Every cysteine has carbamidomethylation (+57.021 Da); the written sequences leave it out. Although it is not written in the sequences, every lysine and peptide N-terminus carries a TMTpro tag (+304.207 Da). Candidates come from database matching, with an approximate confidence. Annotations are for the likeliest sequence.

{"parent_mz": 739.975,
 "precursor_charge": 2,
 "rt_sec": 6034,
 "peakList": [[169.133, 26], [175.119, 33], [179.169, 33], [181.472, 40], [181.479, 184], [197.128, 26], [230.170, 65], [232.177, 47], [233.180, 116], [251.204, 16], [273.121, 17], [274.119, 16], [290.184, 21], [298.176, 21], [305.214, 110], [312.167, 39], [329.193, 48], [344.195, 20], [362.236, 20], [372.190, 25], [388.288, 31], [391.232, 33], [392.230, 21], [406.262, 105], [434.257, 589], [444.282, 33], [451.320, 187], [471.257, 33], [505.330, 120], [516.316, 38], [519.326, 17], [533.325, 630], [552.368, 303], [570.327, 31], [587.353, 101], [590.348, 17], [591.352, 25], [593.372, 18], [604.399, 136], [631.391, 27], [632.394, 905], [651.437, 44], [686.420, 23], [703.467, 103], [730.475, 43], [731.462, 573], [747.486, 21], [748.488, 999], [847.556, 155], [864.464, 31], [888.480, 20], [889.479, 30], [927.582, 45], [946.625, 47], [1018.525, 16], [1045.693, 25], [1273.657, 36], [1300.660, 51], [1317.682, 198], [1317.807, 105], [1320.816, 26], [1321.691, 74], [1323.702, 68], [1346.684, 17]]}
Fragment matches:
- y1 +K, 451.320
- y2 +T, 552.368
- y3 +V, 651.437
- y4 +P, 748.488
- y5 +V, 847.556
- y6 +V, 946.625
- y7 +V, 1045.693
- b1 +E, 434.257
- b2 +V, 533.325
- b3 +V, 632.394
- b4 +V, 731.462
- b6 +PV, 927.582
- y4-H2O, 730.475
- a1, 406.262
- a2, 505.330
- a3, 604.399
- a4, 703.467
- VP-CO internal, 169.133
- VP internal, 197.128
- PVT internal, 298.176
- whole tag, 305.214
Match: EVVVPVTK - very high
PTMs: only the fixed ones | Chemical formula: C56[13C]14H121N11[15N]4O18 | Bonds covered: 7 of 7 | Neutral mass: 1477.935 Da | Order taken from the database: none

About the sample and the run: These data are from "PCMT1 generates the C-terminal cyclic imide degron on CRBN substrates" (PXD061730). Species in the dataset: Homo sapiens and Mus musculus. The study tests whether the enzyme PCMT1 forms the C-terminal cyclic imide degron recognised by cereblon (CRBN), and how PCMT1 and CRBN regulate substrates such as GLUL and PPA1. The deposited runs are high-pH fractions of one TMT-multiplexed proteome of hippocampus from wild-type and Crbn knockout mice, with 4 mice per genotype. The sample: run type: fraction series; material: hippocampus; tmt channels: wild type and Crbn knockout mice (4 each); fraction: 10. Cleavage enzyme: trypsin. The spectra come from Orbitrap Eclipse, and fragmentation was by HCD.